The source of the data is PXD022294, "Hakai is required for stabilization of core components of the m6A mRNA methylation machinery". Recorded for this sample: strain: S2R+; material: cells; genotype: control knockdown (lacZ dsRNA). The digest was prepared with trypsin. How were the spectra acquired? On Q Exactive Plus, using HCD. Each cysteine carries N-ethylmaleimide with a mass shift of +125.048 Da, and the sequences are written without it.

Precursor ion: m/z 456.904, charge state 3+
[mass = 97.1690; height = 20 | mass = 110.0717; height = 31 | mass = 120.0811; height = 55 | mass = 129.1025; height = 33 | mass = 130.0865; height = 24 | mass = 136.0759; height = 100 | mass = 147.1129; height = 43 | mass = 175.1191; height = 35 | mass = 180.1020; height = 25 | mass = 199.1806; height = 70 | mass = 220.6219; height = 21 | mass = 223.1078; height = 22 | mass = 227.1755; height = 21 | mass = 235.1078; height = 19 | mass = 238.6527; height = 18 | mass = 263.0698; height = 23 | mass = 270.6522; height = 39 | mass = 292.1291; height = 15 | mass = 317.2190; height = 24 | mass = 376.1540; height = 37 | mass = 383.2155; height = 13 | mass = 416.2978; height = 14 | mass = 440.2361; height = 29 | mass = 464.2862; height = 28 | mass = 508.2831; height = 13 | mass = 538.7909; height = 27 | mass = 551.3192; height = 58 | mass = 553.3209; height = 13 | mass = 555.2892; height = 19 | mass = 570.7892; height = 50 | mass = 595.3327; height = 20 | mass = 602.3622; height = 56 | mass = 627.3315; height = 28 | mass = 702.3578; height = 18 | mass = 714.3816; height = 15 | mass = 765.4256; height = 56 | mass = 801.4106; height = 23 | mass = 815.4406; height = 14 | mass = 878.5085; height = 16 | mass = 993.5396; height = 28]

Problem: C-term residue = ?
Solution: Lysine, i.e. K.

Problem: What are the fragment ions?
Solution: y1 (147.1129), y3 (317.2190), y4 (464.2862), y5 (551.3192), y6 (714.3816), y7 (801.4106), y1-18 (129.1025), y1-17 (130.0865), internal-SFG (292.1291), imm(H) (110.0717), imm(F) (120.0811), imm(Y) (136.0759)

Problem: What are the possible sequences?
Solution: {"LM(+15.99)HGLSYSFGLK": "firm"}
Apparently also in the isolation window: ILM(+15.99)DLYGEIKR/3 at m/z 456.25, with y1 (175.1191), b2 (227.1755), y3 (416.2978), y5 (602.3622), y6 (765.4256), y7 (878.5085), y8 (993.5396)